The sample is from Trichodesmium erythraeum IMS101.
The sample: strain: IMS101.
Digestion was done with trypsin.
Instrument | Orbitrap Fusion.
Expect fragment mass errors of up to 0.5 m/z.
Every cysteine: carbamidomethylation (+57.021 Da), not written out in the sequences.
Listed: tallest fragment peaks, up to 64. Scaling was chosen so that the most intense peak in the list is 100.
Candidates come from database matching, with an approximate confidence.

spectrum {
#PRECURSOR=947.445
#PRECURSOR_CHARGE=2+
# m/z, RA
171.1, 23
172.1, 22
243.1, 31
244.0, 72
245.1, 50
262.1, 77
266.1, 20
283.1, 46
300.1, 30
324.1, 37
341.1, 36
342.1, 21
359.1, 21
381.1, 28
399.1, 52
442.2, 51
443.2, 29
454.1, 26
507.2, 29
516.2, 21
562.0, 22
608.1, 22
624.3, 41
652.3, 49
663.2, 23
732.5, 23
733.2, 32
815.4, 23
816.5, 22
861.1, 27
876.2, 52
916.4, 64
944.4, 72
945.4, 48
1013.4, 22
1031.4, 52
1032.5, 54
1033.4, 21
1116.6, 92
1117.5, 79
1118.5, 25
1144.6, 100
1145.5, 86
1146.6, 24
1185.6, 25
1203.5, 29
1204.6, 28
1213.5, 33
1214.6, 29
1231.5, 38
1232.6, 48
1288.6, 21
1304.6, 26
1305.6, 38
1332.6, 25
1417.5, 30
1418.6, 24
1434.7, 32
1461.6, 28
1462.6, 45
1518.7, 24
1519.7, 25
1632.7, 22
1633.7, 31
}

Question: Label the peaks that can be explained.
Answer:
m/z 262.1: y2
m/z 562.0: y5
m/z 663.2: y6
m/z 442.2: b4
m/z 652.3: b6
m/z 815.4: b7
m/z 944.4: b8
m/z 1031.4: b9
m/z 516.2: b9^2
m/z 1144.6: b10
m/z 1231.5: b11
m/z 1332.6: b12
m/z 1461.6: b13
m/z 1518.7: b14
m/z 1632.7: b15
m/z 359.1: y3-NH3
m/z 733.2: y7-NH3
m/z 1013.4: b9-H2O
m/z 171.1: a2
m/z 624.3: a6
m/z 945.4: b8 isotope
m/z 1145.5: b10 isotope
m/z 1519.7: b14 isotope

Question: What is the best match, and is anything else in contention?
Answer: TPSRPIYESLSTEGNQD (confidence 99%)

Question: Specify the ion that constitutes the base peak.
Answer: It is b10 at m/z 1144.6: the first 10 residues (TPSRPIYESL), charge 1+.